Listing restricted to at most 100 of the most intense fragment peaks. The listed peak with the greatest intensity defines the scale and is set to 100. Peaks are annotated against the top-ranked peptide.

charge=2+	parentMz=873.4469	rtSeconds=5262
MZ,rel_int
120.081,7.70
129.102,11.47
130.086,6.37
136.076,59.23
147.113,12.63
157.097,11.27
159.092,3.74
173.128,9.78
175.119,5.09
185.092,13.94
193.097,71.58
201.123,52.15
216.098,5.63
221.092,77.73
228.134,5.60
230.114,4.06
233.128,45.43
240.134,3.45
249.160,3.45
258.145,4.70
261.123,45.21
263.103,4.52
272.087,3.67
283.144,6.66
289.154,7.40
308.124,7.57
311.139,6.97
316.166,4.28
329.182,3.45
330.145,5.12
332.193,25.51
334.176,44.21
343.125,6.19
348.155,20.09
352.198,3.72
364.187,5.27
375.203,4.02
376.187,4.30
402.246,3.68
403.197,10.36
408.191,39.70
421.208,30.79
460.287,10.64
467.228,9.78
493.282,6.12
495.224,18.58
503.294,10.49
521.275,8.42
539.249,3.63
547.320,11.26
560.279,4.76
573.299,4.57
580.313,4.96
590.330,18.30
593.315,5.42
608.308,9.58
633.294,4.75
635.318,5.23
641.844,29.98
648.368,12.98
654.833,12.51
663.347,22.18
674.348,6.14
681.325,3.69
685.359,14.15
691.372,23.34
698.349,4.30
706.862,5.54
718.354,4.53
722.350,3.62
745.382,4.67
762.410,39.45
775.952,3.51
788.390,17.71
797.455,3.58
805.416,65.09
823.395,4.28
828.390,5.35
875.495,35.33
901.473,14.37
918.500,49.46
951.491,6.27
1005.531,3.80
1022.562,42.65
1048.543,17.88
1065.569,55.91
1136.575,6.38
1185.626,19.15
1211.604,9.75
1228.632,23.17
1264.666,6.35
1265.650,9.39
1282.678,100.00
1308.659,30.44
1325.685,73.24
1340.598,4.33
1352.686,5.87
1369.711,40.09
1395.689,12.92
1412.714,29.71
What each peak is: y1 +K 147.11, y3 +GQ 332.19, y4 +K(+43.01) 503.29, y5 +S 590.33, y6 +T 691.37, y7 +N 805.42, y8 +I 918.50, y9 +F 1065.57, y10 +Y 1228.63, y11 +P 1325.69, y11++ 663.35, y12 +S 1412.71, y12++ 706.86, b2 +GY 221.09, b3 +I 334.18, b4 +S 421.21, b6 +PY 681.33, b7 +F 828.39, y1-H2O 129.10, y1-NH3 130.09, y2-NH3 258.15, y5-NH3 573.30, y6-NH3 674.35, y7-NH3 788.39, y8-NH3 901.47, y9-NH3 1048.54, y10-NH3 1211.60, y11-NH3 1308.66, y11-NH3++ 654.83, y12-NH3 1395.69, y12-NH3++ 698.35, b3-H2O 316.17, b4-H2O 403.20, a2 193.10, SP-CO internal 157.10, IS-CO internal 173.13, SP internal 185.09, IS internal 201.12, NT internal 216.10, IN internal 228.13, PY-CO internal 233.13, PY internal 261.12, YF-CO internal 283.14, YF internal 311.14, INT internal 329.18, SPY-H2O internal 330.15, SPY internal 348.16, YIS internal 364.19, FIN internal 375.20, PYF internal 408.19, SPYF internal 495.22, PYFI internal 521.28, PYFIN internal 635.32, imm F 120.08, imm Y 136.08
Ranking:
#1 GYISPYFINTSK(+43.01)GQK: 90%
Modified residues: carbamylation on K12 | Molecular formula: C80H120N20O24 | Precursor error: +0.5 ppm | Backbone bonds with an ion: 12 of 14 | Protein: 60 kDa heat shock protein, mitochondrial (HSPD1, P10809) | Observed mass: 1744.879 Da | Residues the ladder does not order: G1-Y2, G13-Q14

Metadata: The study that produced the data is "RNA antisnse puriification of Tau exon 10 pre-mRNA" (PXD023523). The sample was obtained from Homo sapiens. The sample: strain: SH-SY5Y; material: cells; genotype: stably expressing Tau minigene; treatment: Tau minigene pre-mRNA probe pull-down; extract: RNA antisense purification after UV crosslinking. Digestion protease: trypsin. For these measurements the instrument was Q Exactive HF and fragmentation was done by HCD.